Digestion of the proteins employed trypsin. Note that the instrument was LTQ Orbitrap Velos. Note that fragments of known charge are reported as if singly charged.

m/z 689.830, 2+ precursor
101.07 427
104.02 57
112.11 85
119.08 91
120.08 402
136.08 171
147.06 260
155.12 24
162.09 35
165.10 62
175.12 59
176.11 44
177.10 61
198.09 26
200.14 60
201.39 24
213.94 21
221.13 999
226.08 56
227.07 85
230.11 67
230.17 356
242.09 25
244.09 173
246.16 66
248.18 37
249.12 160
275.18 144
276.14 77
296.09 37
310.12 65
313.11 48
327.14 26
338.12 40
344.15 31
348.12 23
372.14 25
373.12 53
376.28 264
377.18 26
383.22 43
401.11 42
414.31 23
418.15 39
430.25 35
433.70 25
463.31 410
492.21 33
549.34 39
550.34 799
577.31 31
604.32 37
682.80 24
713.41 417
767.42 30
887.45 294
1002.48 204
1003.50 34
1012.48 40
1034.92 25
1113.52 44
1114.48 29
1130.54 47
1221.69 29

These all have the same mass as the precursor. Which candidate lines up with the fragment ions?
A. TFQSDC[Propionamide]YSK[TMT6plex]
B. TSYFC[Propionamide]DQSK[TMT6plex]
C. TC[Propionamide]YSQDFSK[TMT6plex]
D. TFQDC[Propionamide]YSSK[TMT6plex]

D, sequence TFQDC[Propionamide]YSSK[TMT6plex].

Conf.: 0.99
Peak labels: 101.07 (imm. Q), 120.08 (imm. F), 136.08 (imm. Y), 221.13 (a2), 230.17 (tag ion), 244.09 (QD internal), 249.12 (b2), 276.14 (FQ internal), 310.12 (C[Propionamide]Y-28 internal), 338.12 (C[Propionamide]Y internal), 376.28 (y1), 377.18 (b3), 463.31 (y2), 492.21 (b4), 550.34 (y3), 713.41 (y4), 887.45 (y5), 1002.48 (y6), 1113.52 (y7-17), 1130.54 (y7)